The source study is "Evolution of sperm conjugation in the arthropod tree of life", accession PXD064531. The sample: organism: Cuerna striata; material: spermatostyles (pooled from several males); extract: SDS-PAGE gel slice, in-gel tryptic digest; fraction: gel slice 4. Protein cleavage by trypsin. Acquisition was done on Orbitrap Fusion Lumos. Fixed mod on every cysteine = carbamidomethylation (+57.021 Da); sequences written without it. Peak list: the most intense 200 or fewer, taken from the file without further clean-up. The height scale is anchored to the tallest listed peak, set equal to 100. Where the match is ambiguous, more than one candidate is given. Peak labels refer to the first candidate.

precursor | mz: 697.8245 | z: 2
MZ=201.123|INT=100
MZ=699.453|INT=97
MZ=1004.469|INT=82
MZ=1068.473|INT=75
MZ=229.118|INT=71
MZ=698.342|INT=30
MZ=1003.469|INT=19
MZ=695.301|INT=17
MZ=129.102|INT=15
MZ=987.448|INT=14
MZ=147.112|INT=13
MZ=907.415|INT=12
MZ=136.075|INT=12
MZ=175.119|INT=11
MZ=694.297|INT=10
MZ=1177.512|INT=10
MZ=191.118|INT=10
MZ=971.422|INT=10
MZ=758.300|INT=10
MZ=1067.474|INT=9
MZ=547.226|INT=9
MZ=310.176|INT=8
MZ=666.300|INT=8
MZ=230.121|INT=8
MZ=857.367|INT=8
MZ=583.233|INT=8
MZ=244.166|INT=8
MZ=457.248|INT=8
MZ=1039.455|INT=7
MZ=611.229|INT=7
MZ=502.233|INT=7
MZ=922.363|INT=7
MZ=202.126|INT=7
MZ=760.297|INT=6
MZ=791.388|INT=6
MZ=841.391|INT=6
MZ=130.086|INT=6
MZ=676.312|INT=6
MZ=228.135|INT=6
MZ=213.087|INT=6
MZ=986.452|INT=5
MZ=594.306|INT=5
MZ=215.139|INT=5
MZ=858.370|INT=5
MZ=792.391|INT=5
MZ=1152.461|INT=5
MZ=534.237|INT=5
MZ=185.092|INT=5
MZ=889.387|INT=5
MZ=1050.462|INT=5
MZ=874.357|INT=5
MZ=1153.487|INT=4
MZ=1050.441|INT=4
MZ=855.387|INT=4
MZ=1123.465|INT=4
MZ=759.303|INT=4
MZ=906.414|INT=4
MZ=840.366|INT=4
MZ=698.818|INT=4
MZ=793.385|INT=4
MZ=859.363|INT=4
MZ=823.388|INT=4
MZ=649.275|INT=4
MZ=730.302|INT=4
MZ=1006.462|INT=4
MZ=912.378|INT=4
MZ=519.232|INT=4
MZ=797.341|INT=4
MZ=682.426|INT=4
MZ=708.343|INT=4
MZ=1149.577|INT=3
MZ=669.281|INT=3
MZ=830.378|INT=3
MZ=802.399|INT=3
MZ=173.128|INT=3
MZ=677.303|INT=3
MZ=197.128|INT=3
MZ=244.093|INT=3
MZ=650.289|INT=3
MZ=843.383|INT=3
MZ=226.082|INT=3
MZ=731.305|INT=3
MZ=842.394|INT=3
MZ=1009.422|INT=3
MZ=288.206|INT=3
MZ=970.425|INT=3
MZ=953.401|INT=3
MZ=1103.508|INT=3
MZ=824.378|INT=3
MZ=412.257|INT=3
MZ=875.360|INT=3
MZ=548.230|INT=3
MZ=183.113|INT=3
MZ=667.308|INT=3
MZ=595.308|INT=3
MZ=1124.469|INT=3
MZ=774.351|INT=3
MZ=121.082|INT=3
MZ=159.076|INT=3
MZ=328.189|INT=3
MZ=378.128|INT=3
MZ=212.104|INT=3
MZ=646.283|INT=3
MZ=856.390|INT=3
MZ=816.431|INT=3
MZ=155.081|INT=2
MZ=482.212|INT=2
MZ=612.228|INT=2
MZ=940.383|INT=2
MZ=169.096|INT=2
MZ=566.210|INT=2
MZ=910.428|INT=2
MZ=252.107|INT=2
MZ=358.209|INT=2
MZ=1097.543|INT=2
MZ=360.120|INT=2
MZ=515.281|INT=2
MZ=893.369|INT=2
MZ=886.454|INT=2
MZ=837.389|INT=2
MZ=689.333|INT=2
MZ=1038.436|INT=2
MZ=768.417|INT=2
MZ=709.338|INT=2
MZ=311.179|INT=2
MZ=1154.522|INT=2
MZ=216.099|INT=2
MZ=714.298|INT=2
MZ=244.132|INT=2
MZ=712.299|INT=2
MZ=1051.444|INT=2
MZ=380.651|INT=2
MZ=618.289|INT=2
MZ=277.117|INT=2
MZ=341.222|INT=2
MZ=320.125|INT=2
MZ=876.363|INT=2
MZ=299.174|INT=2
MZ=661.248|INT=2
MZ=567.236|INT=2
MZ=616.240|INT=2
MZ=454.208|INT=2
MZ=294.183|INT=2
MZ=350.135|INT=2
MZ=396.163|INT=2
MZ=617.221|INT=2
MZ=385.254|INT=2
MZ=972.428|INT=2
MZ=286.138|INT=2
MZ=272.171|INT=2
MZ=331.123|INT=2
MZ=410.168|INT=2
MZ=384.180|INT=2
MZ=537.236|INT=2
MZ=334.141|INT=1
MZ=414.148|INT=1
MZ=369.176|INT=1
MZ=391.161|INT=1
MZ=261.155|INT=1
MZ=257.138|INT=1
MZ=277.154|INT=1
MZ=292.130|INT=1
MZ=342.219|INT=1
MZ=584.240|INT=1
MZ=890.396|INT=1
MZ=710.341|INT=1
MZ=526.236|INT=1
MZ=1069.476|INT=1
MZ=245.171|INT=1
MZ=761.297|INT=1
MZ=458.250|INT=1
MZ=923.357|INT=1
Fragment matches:
| m/z | ion |
|---|---|
| 147.112 | y1 +K |
| 310.176 | y2 +Y |
| 457.248 | y3 +F |
| 594.306 | y4 +H |
| 708.343 | y5 +N |
| 855.387 | y6 +M[Oxidation] |
| 970.425 | y7 +D |
| 1067.474 | y8 +P |
| 534.237 | y8 2+ |
| 229.118 | b2 +DL |
| 328.189 | b3 +V |
| 129.102 | y1-H2O |
| 130.086 | y1-NH3 |
| 791.388 | y6-CH4SO |
| 906.414 | y7-CH4SO |
| 953.401 | y7-NH3 |
| 1003.469 | y8-CH4SO |
| 1050.441 | y8-NH3 |
| 669.281 | b6-H2O |
| 1068.473 | b9-NH3 |
| 201.123 | a2 |
| 611.229 | internal-PDM[Oxidation]NH |
| 758.300 | internal-PDM[Oxidation]NHF |
| 136.075 | imm(Y) |
| 202.126 | a2 isotope |
| 230.121 | b2 isotope |
| 311.179 | y2 isotope |
| 458.250 | y3 isotope |
| 595.308 | y4 isotope |
| 612.228 | internal-PDM[Oxidation]NH isotope |
| 759.303 | internal-PDM[Oxidation]NHF isotope |
| 792.391 | y6-CH4SO isotope |
| 856.390 | y6 isotope |
| 1051.444 | y8-NH3 isotope |
| 1069.476 | b9-NH3 isotope |
Rank 1: DLVPDM[Oxidation]NHFYK, high, 99%
Formula: C63H91N15O19S; Monoisotopic mass: 1393.6336 Da; Mass error: +0.6 ppm; Explained intensity: 39%; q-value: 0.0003